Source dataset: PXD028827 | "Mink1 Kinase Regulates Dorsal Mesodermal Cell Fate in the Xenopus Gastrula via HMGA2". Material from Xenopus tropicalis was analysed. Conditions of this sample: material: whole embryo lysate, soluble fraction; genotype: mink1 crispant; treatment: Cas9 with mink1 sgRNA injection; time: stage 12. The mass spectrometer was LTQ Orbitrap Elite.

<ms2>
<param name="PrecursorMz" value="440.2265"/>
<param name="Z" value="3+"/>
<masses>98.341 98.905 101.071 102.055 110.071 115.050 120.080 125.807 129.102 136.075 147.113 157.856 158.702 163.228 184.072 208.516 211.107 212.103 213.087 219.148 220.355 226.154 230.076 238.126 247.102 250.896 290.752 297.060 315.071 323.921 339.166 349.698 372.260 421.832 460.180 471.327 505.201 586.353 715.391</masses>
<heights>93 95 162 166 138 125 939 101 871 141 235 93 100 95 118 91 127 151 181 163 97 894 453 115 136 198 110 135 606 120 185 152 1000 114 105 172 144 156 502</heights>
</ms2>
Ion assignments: y1 +K = 147.113 | y3 +PK = 372.260 | y4 +V = 471.327 | y5 +D = 586.353 | y6 +E = 715.391 | b2 +NN[Deamidated] = 230.076 | b4 +QF = 505.201 | y1-H2O = 129.102 | Imm-Q = 101.071 | Imm-E = 102.055 | Imm-F = 120.080
Best match: NN[Deamidated]QFVEDVPKK (confidence 60%); or N[Deamidated]NQFVEDVPKK (confidence 40%)
The doubt is over which residue is modified.
Neutral mass: 1317.658 Da